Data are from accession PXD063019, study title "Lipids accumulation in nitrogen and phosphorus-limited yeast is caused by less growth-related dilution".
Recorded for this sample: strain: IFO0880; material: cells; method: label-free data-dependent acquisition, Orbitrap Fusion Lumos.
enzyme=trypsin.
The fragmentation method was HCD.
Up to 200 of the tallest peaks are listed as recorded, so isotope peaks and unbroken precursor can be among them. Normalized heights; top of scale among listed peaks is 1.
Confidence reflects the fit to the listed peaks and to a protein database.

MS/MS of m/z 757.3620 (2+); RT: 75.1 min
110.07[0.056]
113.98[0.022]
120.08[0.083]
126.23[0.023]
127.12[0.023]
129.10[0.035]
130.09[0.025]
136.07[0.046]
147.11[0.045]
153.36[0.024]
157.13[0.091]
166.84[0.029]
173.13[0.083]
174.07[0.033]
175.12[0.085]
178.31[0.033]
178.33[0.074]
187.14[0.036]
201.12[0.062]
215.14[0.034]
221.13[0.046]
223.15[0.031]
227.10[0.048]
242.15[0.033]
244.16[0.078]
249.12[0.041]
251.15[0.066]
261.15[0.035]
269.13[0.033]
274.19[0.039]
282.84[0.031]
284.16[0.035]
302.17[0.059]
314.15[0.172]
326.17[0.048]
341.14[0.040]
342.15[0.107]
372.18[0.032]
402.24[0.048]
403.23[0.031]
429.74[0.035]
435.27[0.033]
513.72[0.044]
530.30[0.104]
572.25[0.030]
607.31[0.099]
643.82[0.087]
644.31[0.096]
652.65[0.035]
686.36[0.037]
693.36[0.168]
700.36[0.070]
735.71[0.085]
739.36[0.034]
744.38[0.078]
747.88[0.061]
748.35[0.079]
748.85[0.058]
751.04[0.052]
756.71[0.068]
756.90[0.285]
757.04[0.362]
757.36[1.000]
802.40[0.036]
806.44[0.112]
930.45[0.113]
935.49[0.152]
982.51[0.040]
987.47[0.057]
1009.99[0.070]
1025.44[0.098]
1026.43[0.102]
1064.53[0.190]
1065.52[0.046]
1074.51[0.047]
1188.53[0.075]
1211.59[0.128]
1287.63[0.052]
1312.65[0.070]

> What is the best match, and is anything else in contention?
PEVNSGWHGDFIR
Est. probability: 99%

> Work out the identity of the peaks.
y1+ 175.12, y3+ 435.27, y5+ 607.31, y6+ 744.38, y7+ 930.45, y8+ 987.47, y9+ 1074.51, y10+ 1188.53, y11+ 1287.63, y11++ 644.31, b2+ 227.10, b3+ 326.17, prec-H2O++ 748.35, prec++ 757.36, immonium H 110.07, immonium F 120.08, prec-H2O++ isotope 748.85

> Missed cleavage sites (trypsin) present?
No missed sites.

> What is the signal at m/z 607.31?
m/z 607.31 is labelled y5+, which refers to the last 5 residues (GDFIR), charge 1+.

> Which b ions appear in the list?
b2 and b3.

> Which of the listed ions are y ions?
y1, y3, y5, y6, y7, y8, y9, y10 and y11.